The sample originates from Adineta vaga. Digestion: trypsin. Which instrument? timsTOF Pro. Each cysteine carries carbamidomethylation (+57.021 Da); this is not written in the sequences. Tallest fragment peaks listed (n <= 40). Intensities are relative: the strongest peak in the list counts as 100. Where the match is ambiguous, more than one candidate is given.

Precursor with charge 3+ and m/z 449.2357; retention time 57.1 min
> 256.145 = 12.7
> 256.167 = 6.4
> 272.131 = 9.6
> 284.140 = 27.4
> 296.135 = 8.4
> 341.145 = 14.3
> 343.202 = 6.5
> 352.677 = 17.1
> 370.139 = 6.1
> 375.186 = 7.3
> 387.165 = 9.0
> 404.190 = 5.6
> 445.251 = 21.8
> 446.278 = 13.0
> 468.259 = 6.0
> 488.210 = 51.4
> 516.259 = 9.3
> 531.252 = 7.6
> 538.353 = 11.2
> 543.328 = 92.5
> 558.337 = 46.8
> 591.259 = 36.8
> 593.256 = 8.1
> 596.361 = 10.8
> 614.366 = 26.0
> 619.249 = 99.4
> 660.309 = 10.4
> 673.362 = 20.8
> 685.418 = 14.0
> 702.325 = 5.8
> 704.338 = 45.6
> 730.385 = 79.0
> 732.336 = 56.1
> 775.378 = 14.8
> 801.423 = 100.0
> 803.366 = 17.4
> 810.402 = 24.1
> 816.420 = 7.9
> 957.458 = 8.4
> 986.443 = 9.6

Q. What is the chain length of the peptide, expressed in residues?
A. 11 residues long.

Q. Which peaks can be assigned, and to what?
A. 619.249 -> b5, 543.328 -> y4, 732.336 -> b6, 488.210 -> b4, 704.338 -> a6, 591.259 -> a5, 614.366 -> y5, 803.366 -> b7, 775.378 -> a7, 446.278 -> y3, 516.259 -> internal-RDML, 387.165 -> internal-DRD, 468.259 -> internal-LAPW

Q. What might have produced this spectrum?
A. {"TDRDMLAPWLK": "confident, 99%"}